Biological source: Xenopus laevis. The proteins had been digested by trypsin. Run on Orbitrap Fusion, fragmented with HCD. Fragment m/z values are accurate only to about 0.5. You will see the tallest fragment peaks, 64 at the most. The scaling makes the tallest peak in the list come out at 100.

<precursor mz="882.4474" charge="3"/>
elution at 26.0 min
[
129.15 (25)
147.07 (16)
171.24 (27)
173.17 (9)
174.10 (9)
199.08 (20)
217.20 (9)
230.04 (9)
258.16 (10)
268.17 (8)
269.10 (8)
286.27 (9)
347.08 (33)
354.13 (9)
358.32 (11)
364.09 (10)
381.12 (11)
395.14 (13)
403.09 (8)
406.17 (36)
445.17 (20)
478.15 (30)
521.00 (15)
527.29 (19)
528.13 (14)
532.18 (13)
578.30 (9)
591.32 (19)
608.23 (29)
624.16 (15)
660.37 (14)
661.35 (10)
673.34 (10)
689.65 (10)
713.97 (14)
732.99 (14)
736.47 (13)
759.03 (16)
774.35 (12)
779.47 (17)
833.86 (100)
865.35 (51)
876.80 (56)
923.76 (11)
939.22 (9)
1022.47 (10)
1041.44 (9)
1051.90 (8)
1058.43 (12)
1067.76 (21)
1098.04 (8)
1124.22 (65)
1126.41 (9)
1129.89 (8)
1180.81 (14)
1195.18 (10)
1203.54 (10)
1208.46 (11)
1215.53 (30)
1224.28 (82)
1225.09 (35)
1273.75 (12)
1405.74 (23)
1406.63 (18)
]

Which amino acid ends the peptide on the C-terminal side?
Arginine, written R.

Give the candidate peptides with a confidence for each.
* VVSILQEREDKESSNSALQHYGR, probability 99%

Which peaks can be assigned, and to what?
y3+	395.14
y4+	532.18
y5+	660.37
y16++	939.22
y18++	1067.76
y19++	1124.22
y20++	1180.81
y21++	1224.28
y22++	1273.75
b2+	199.08
b3+	286.27
b12++	713.97
b20++	1126.41
b3-H2O+	268.17
a2+	171.24
a3+	258.16
precursor-H2O+++	876.80

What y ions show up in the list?
y3, y4, y5, y16, y18, y19, y20, y21 and y22.

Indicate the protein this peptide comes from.
Tetratricopeptide repeat protein 37 (ttc37, Q6DFB8), residues 1006 to 1028; the same sequence is also encoded elsewhere (other genes: 2).